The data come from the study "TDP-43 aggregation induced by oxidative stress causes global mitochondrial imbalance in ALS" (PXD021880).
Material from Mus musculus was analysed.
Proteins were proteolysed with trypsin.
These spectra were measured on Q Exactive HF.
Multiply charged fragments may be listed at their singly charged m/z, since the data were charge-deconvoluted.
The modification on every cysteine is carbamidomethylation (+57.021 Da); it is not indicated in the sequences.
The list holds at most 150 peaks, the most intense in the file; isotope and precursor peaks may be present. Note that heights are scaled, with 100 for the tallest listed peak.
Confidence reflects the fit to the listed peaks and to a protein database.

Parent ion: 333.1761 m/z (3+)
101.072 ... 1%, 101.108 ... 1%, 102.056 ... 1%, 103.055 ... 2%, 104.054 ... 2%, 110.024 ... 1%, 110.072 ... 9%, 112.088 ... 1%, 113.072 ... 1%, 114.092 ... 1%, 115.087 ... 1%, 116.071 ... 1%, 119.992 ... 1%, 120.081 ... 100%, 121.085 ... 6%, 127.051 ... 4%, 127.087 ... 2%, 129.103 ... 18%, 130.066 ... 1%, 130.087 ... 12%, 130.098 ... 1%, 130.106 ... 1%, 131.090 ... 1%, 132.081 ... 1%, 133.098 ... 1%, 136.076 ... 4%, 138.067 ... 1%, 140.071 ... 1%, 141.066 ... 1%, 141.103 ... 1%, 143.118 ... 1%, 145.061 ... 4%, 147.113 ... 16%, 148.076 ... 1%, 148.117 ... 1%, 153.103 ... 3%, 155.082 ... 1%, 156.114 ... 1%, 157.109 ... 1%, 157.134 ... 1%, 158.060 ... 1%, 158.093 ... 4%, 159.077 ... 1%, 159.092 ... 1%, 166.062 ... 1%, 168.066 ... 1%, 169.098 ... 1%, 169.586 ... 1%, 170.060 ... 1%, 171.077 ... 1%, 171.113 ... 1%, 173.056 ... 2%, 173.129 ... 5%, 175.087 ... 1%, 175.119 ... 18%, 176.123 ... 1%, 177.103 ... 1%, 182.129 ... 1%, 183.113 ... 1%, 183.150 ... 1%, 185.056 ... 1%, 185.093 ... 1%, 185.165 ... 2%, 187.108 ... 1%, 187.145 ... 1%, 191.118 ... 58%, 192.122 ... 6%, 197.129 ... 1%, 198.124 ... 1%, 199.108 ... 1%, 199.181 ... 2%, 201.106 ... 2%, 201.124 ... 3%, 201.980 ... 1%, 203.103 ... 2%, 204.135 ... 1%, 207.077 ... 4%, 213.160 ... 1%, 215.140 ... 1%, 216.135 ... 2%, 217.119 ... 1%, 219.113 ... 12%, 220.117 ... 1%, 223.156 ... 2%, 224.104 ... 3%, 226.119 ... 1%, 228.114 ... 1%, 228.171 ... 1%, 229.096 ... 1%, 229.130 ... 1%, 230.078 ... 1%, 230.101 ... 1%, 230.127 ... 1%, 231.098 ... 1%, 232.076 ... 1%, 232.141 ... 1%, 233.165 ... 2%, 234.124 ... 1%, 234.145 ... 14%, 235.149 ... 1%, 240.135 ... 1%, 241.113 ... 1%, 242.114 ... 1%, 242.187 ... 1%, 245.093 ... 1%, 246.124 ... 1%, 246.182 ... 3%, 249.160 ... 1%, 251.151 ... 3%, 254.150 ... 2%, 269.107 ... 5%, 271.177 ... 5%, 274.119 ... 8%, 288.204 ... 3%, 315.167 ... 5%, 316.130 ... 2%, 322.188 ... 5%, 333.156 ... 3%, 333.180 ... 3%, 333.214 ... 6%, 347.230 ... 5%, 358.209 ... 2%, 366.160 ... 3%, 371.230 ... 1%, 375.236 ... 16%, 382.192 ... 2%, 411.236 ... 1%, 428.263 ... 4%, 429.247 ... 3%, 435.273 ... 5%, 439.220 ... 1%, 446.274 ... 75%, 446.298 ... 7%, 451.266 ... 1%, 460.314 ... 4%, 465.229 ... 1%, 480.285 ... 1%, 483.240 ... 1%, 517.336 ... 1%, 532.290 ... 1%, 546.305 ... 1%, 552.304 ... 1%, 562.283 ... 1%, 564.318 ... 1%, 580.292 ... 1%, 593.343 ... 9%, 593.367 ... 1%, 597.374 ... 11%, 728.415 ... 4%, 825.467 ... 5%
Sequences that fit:
1) DGPMHITVK, fairly confident, 90%
Molecular formula: C43H72N12O13S
Share of listed intensity explained: 16%
Organism: Mus musculus
Precursor neutral mass: 996.506 Da
Order not shown by the fragments: D1-G2
Annotation: 147.11 y1 | 246.18 y2 | 347.23 y3 | 460.31 y4 | 597.37 y5 | 728.42 y6 | 825.47 y7 | 173.06 b2 | 129.10 y1-H2O | 130.09 y1-NH3 | 228.17 y2-H2O | 145.06 a2 | 242.11 a3 | 101.11 immonium K | 104.05 immonium M | 110.07 immonium H | 131.09 y1-NH3+i | 148.12 y1+i